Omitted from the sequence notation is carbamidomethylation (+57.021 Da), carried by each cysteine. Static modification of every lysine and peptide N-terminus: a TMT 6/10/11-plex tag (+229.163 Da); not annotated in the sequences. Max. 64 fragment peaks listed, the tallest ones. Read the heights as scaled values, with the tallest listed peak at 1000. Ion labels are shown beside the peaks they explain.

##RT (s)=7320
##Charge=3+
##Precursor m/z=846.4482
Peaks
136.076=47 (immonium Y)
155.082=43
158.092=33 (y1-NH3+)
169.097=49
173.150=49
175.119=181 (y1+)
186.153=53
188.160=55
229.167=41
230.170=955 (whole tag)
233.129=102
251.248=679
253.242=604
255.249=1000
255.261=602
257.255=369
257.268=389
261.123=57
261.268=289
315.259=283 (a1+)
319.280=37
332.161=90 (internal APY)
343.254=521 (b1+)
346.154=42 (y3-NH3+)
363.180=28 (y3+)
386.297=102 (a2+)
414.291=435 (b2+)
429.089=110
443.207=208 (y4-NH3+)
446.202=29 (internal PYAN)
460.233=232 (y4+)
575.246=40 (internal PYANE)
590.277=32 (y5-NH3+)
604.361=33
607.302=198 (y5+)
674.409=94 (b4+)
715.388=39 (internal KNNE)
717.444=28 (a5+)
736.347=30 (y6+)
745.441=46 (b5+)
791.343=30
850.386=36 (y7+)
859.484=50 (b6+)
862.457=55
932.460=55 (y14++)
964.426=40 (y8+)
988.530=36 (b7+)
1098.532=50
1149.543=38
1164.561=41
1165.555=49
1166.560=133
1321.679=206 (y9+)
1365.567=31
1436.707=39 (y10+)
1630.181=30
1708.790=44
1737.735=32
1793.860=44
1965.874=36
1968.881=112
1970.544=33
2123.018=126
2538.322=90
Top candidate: LAPYANEIDKNNEFPGMR
Posterior probability: 99%
Calculated monoisotopic mass: 2536.3150 Da
Share of listed intensity explained: 43%
Protein: Isovaleryl-CoA dehydrogenase, mitochondrial (A0A3Q2E138)
Observed mass: 2536.323 Da
Residues the ladder does not order: P3-Y4, G16-M17

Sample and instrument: The sample under study is from Cyprinodon variegatus. The protease here was trypsin. Measurements were performed with LTQ Orbitrap Elite as the instrument.